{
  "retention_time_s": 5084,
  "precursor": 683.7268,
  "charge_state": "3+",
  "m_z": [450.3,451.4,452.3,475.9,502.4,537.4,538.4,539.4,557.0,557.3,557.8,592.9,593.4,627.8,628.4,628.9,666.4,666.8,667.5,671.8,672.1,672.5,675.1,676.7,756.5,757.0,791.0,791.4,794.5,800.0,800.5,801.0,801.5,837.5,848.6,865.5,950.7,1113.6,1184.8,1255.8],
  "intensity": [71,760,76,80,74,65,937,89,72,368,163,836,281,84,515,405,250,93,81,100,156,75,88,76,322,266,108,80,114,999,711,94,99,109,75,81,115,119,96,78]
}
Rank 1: (+304.21)-FQSAVLYAAQQSK(+304.21)
Confidence in the match: almost certain
Alternative assignments: none in contention
PTMs: a TMTpro tag on the N-terminus and a TMTpro tag on K13
Elemental formula: C81[13C]14H151N19[15N]4O26
Calculated mass: 2048.1552 Da
Mass error: +1.7 ppm
Matched intensity: 53%
Bond coverage: 8 of 12
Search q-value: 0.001
Marked peaks: 451.4 = y1+; 475.9 = b6++; 538.4 = y2+; 539.4 = y2+ M+1; 557.3 = b7++; 592.9 = b8++; 628.4 = b9++; 666.4 = y3+; 756.5 = b11++; 794.5 = y4+; 837.5 = b5+; 848.6 = y5-NH3+; 865.5 = y5+; 950.7 = b6+; 1113.6 = b7+; 1184.8 = b8+; 1255.8 = b9+

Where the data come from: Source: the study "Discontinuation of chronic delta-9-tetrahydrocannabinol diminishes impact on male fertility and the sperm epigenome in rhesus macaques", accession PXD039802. Sample from Macaca mulatta. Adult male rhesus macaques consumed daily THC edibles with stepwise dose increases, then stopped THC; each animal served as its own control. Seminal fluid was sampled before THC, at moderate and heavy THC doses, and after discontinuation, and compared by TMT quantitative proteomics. Experimental condition: run type: fraction series; material: seminal fluid; mixed conditions: pre-THC, moderate THC, heavy THC and post-discontinuation samples plus pooled reference. Proteolysis was carried out with trypsin. Instrument used: Orbitrap Fusion. Fragment masses are of low resolution, good to about 0.5 m/z.